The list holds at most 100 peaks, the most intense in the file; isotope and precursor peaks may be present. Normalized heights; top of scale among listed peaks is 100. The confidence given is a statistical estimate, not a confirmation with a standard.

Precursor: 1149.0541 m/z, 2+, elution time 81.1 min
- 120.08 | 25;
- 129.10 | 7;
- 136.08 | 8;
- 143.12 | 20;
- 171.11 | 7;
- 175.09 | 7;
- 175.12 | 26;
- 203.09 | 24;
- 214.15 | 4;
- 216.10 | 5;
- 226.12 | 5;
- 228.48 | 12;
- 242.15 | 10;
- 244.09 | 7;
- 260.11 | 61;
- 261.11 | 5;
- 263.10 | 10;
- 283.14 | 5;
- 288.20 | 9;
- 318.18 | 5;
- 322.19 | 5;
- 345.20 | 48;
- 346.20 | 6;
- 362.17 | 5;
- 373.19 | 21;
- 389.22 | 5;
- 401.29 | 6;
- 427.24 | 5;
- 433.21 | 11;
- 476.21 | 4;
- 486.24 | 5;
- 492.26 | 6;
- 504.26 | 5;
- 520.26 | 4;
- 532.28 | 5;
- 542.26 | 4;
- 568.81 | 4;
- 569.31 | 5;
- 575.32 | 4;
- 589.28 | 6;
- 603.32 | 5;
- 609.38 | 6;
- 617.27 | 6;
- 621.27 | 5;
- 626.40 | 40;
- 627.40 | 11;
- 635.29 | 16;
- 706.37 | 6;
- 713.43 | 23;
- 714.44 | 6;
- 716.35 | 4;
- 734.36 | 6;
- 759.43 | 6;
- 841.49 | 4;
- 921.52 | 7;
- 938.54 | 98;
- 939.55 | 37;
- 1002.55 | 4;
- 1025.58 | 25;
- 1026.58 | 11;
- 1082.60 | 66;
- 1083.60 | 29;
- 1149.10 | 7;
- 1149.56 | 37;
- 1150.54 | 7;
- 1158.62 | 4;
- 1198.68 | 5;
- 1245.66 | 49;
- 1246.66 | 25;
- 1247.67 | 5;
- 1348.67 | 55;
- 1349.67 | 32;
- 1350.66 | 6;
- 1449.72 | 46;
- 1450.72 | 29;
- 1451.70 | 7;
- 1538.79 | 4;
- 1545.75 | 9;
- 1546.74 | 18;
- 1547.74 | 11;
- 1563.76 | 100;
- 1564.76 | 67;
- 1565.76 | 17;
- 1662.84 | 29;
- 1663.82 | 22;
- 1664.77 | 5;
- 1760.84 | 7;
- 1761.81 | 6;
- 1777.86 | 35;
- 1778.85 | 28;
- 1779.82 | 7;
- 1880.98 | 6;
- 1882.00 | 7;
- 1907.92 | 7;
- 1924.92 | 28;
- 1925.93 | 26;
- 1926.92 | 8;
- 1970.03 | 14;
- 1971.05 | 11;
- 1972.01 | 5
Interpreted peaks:
ion	m/z
y1	175.12
y2	288.20
y3	401.29
y5	626.40
y6	713.43
y7	841.49
y8	938.54
y9	1025.58
y10	1082.60
y11	1245.66
y12	1348.67
y13	1449.72
y14	1563.76
y15	1662.84
y16	1777.86
y17	1924.92
b2	203.09
b3	260.11
b4	373.19
b5	520.26
b6	635.29
b7	734.36
y5-NH3	609.38
y8-NH3	921.52
y14-H2O	1545.75
y14-NH3	1546.74
y16-NH3	1760.84
y17-NH3	1907.92
b7-H2O	716.35
a2	175.09
a4	345.20
a5	492.26
int GI-CO	143.12
int GI	171.11
int QL-CO	214.15
int NT	216.10
int PQ	226.12
int QL	242.15
int FD	263.10
int GIF	318.18
int FDV	362.17
int AGIF	389.22
int GIFD	433.21
F immonium	120.08
Y immonium	136.08
b3 isotope	261.11
a4 isotope	346.20
y5 isotope	627.40
y6 isotope	714.44
y8 isotope	939.55
y9 isotope	1026.58
y10 isotope	1083.60
y11 isotope	1246.66
y11 2nd isotope	1247.67
y12 isotope	1349.67
y13 isotope	1450.72
y14-NH3 isotope	1547.74
y14 isotope	1564.76
y14 2nd isotope	1565.76
y17 isotope	1925.93
y17 2nd isotope	1926.92
Top candidate: MAGIFDVNTCYGSPQSPQLIR
Confidence: almost certain
Other contenders: n/a
Theoretical neutral mass: 2296.0980 Da
Error: -1.9 ppm
Observed mass: 2296.094 Da
Residues whose order the peaks leave open: M1-A2, P17-Q18

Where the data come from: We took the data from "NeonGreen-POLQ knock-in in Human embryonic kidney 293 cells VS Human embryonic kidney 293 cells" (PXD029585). The sample was taken from Homo sapiens. Sample conditions: strain: HEK-293T; material: nuclear extract; extract: mNeonGreen-Trap immunoprecipitation. The digesting enzyme was trypsin. The instrument was Orbitrap Exploris 480, and the fragmentation method was HCD.